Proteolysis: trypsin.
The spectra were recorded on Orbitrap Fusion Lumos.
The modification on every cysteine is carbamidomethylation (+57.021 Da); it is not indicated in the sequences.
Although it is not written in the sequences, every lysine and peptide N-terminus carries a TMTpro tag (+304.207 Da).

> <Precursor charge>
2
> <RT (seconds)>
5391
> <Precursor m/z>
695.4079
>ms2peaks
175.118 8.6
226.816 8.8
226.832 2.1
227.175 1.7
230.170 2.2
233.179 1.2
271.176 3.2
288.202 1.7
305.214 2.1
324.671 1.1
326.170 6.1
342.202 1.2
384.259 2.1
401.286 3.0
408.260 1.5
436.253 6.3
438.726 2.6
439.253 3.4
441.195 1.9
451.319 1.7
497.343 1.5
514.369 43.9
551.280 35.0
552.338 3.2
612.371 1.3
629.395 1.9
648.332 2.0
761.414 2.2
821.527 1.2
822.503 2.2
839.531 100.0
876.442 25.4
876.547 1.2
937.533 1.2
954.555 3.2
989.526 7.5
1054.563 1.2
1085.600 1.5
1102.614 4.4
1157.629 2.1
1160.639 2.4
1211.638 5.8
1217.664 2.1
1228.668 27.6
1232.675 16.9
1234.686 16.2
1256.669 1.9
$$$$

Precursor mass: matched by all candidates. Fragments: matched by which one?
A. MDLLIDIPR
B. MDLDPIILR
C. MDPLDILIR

C: MDPLDILIR. Per candidate, the matched b and y ions number 5 for A, 11 for B and 14 for C.

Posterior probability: 99%
Marked peaks: y7+ at 839.531, y4+ at 514.369, b2+ at 551.280, b5+ at 876.442, y1+ at 175.118, b6+ at 989.526, b1+ at 436.253, int. DPL at 326.170, b7+ at 1102.614, int. PLDI at 439.253, y8+ at 954.555, int. PLDIL at 552.338, y2-NH3+ at 271.176, y3+ at 401.286, b4+ at 761.414, y7-NH3+ at 822.503, y3-NH3+ at 384.259, intact tag at 305.214, b3+ at 648.332, y5+ at 629.395, int. DPLD at 441.195, y2+ at 288.202, int. IL at 227.175, a1+ at 408.260, y4-NH3+ at 497.343, y5-NH3+ at 612.371, y7-H2O+ at 821.527, y8-NH3+ at 937.533, int. LDI at 342.202